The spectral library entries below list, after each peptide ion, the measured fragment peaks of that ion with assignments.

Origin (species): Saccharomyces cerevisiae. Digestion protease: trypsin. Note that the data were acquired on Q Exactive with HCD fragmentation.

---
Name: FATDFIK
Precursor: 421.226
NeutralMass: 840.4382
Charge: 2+
mass: [70.07, 72.08, 84.08, 86.10, 99.32, 110.07, 120.08, 129.10, 130.09, 144.07, 147.11, 175.12, 191.12, 217.08, 219.11, 233.16, 260.20, 270.11, 288.12, 294.67, 338.18, 364.15, 392.19, 407.19, 407.27, 417.18, 435.19, 451.27, 522.29, 588.32, 623.34, 676.37, 694.38]
y: [1, 7, 5, 11, 1, 7, 100, 4, 4, 1, 8, 2, 21, 3, 7, 2, 6, 2, 3, 5, 2, 10, 1, 3, 4, 1, 4, 4, 2, 2, 10, 2, 5]
ion: [null, null, "Imm-K-NH3", "Imm-L/I", null, null, "Imm-F", "y1-H2O", "y1-NH3", null, "y1", null, "a2", "internal TD", "b2", null, "y2", "internal ATD-H2O", "internal ATD", null, null, "internal TDF", null, "a4", "y3", "b4-H2O", "b4", null, "y4", null, "y5", "y6-H2O", "y6"]
Est. probability: 99%

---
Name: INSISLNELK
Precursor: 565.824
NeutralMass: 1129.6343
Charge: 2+
mass: [84.08, 86.10, 87.06, 99.32, 120.08, 129.10, 130.09, 136.07, 147.11, 173.13, 183.11, 200.14, 202.08, 211.11, 228.13, 242.19, 244.09, 260.20, 270.14, 297.16, 315.17, 357.18, 365.22, 369.83, 383.23, 421.15, 444.21, 467.79, 501.23, 503.28, 543.30, 590.38, 616.36, 689.44, 703.40, 816.47, 831.27, 845.43, 903.52, 1017.55]
y: [10, 100, 4, 5, 18, 23, 9, 16, 14, 5, 14, 4, 3, 17, 25, 3, 5, 3, 3, 14, 15, 3, 3, 22, 12, 3, 3, 3, 4, 9, 9, 4, 5, 3, 41, 11, 3, 5, 30, 10]
ion: ["Imm-K-NH3", "Imm-L/I", "Imm-N", null, null, "y1-H2O", "y1-NH3", null, "y1", null, null, "a2", "internal NS", "b2-NH3", "b2", "y2-H2O", "internal NE", "y2", null, "b3-H2O", "b3", "internal LNE", null, null, null, null, "internal SLNE", null, null, "y4", null, null, "y5", null, "y6", "y7", null, null, "y8", "y9"]
Est. probability: 99%

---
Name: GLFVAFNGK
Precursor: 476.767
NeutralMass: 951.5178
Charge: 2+
mass: [67.85, 70.07, 72.08, 84.08, 86.10, 89.06, 97.38, 101.07, 115.09, 120.08, 129.05, 129.10, 133.09, 136.08, 143.12, 143.13, 147.11, 157.13, 171.11, 175.12, 185.16, 204.13, 218.15, 219.15, 233.16, 247.14, 263.14, 273.16, 301.15, 318.18, 378.86, 396.87, 442.22, 448.22, 465.24, 481.30, 519.25, 536.28, 635.35, 782.41]
y: [12, 12, 20, 13, 56, 3, 3, 3, 3, 100, 3, 10, 4, 13, 48, 3, 8, 4, 21, 7, 3, 4, 3, 26, 4, 10, 11, 4, 3, 26, 11, 3, 3, 4, 12, 3, 3, 45, 17, 11]
ion: [null, null, "Imm-V", "Imm-K-NH3", "Imm-L/I", null, null, null, null, "Imm-F", null, "y1-H2O", null, null, "a2", null, "y1", null, "b2", null, null, "y2", null, "internal FV-CO", null, "internal FV", null, null, "y3-NH3", "b3", null, null, null, "y4-NH3", "y4", null, "y5-NH3", "y5", "b6", "y7"]
Est. probability: 99%